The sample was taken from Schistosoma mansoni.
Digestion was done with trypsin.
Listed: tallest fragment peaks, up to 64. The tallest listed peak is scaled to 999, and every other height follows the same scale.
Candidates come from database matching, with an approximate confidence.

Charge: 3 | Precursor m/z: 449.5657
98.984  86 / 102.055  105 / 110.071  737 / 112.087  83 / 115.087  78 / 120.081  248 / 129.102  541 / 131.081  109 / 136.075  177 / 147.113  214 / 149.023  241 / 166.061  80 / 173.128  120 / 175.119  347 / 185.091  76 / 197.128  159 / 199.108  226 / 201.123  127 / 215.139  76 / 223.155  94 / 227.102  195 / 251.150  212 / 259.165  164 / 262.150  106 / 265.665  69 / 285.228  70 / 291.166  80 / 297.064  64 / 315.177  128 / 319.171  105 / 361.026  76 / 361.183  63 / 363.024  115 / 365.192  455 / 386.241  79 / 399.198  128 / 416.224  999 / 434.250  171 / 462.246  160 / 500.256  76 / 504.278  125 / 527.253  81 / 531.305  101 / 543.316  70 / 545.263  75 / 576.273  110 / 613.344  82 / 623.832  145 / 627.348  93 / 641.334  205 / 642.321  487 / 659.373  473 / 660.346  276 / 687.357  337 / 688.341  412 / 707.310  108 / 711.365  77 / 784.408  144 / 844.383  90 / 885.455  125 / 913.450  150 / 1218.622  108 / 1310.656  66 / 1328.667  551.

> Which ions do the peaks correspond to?
y1 +R at 175.119 | y3 +SG at 319.171 | y4 +P at 416.224 | y5 +E at 545.263 | y6 +P at 642.321 | y11 at 1218.622 | y4-NH3 at 399.198 | y5-H2O at 527.253 | b3-NH3 at 365.192 | b4-NH3 at 462.246 | b6-H2O at 687.357 | b6-NH3 at 688.341 | b7-H2O at 784.408 | b8-H2O at 913.450 | imm. E at 102.055 | imm. R-NH3 at 112.087

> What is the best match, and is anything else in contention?
  QPRPPEPEPSGR (high, 99%)